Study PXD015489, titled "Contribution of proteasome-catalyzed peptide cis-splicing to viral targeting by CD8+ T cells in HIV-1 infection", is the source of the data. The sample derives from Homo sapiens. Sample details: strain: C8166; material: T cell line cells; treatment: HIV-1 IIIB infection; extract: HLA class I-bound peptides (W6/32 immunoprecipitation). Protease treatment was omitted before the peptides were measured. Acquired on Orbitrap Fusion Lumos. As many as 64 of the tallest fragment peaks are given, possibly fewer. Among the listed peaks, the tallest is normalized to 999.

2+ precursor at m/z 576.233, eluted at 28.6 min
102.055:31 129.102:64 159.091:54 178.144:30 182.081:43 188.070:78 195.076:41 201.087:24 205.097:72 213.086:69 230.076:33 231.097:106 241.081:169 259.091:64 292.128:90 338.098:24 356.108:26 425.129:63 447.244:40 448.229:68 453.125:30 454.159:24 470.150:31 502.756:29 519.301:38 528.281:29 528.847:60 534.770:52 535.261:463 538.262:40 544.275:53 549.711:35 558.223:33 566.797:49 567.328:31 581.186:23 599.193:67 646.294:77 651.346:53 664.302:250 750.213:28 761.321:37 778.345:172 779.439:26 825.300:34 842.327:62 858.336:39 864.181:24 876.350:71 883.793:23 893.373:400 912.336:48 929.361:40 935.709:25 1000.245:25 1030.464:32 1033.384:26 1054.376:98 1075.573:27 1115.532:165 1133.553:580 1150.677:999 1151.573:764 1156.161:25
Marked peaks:
y1+	205.097
y2+	292.128
y3+	448.229
y4+	535.261
y5+	664.302
y6+	778.345
y7+	893.373
b2+	259.091
y5-H2O+	646.294
y6-NH3+	761.321
y7-NH3+	876.350
b2-H2O+	241.081
b3-H2O+	356.108
b4-H2O+	470.150
b5-H2O+	599.193
b7-H2O+	842.327
b8-H2O+	929.361
a1+	102.055
a2+	231.097
imm(W)	159.091
Top hit: EEDNESRSW
Match confidence: 99%
Formula: C46H66N14O21; Monoisotopic mass: 1150.4527 Da; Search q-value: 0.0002; Observed mass: 1150.451 Da